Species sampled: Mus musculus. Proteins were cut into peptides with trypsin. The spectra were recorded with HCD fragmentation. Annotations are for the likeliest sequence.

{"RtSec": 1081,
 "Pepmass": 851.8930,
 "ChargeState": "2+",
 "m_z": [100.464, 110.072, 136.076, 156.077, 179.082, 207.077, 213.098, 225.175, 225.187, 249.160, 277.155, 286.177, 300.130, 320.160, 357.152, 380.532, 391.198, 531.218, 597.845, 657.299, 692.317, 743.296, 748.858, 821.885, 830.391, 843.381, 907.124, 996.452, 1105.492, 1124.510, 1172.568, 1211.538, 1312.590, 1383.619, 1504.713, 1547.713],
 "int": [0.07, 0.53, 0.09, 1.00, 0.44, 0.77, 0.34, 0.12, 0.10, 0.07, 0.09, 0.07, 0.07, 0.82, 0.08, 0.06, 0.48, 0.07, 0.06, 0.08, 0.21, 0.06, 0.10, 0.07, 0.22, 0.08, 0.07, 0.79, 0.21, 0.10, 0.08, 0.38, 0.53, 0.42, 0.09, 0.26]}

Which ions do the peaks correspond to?
  110.072 imm. H
  136.076 imm. Y
  156.077 y1
  179.082 a1
  207.077 b1
  213.098 y2
  286.177 internal-LAT
  300.130 y3
  320.160 b2
  357.152 y4
  391.198 b3
  531.218 y6
  692.317 y14 2+
  743.296 y8
  748.858 y15 2+
  843.381 prec-NH3 2+
  996.452 y10
  1124.510 y11
  1172.568 b10
  1211.538 y12
  1312.590 y13
  1383.619 y14
  1547.713 b15

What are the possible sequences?
(carb)-YLATSQPRPDSSGSGH
Posterior probability: 0.90

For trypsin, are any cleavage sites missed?
It has none.

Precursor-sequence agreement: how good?
The error is +0.5 ppm relative to the theoretical m/z of 851.8926.